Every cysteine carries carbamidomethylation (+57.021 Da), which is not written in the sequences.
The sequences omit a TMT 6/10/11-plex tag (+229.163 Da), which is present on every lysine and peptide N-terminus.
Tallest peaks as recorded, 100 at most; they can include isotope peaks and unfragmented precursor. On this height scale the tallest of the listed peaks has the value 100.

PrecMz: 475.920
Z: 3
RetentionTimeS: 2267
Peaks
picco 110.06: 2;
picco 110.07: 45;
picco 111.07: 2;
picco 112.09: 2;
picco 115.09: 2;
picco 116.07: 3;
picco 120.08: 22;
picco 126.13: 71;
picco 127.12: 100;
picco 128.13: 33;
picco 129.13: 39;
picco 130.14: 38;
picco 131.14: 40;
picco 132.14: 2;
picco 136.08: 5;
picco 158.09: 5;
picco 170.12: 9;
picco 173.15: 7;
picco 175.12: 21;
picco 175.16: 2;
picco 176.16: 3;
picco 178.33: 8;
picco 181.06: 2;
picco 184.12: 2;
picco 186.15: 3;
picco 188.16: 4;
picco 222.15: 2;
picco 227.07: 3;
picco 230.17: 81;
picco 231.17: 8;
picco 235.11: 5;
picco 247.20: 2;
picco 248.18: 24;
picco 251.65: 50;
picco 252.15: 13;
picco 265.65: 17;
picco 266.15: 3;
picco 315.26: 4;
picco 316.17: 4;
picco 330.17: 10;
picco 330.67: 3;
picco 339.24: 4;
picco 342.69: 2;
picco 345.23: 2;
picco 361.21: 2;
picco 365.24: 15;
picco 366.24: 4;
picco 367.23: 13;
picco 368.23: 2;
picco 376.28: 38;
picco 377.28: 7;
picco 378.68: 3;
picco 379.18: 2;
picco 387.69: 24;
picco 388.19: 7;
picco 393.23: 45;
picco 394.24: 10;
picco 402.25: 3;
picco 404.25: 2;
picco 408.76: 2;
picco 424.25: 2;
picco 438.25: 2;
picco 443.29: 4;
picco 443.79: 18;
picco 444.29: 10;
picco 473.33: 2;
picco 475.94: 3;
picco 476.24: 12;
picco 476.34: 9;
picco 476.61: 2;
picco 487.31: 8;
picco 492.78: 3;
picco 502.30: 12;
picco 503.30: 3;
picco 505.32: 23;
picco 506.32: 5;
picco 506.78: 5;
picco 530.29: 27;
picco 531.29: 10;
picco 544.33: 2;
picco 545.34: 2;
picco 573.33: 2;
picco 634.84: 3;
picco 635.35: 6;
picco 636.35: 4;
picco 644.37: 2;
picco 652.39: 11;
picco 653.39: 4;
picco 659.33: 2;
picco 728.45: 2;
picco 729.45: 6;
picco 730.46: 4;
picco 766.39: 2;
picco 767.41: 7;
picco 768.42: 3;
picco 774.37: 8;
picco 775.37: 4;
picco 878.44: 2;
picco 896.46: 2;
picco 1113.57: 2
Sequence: YHEDFEK (99%)
Monoisotopic mass: 1424.7342 Da; Matched intensity: 71%; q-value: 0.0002; Observed mass: 1424.738 Da; Residues the ladder does not order: none
Peak assignments: 110.07 (imm. H), 111.07 (imm. H isotope), 120.08 (imm. F), 126.13 (reporter ion), 127.12 (reporter ion), 128.13 (reporter ion), 129.13 (reporter ion), 130.14 (reporter ion), 131.14 (reporter ion), 132.14 (reporter ion isotope), 136.08 (imm. Y), 230.17 (whole tag), 231.17 (whole tag isotope), 265.65 (b2 2+), 266.15 (b2 2+ isotope), 330.17 (b3 2+), 330.67 (b3 2+ isotope), 365.24 (a1), 366.24 (a1 isotope), 376.28 (y1), 377.28 (y1 isotope), 378.68 (b4-H2O 2+), 379.18 (b4-H2O 2+ isotope), 387.69 (b4 2+), 388.19 (b4 2+ isotope), 393.23 (b1), 394.24 (b1 isotope), 487.31 (y2-H2O), 502.30 (a2), 505.32 (y2), 506.32 (y2 isotope), 530.29 (b2), 531.29 (b2 isotope), 652.39 (y3), 653.39 (y3 isotope), 659.33 (b3), 767.41 (y4), 768.42 (y4 isotope), 774.37 (b4), 775.37 (b4 isotope), 896.46 (y5)

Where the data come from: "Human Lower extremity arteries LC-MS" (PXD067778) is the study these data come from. The specimen is from Homo sapiens. The sample: material: lower extremity artery. The digestion used trypsin. These are HCD spectra acquired on TripleTOF 5600.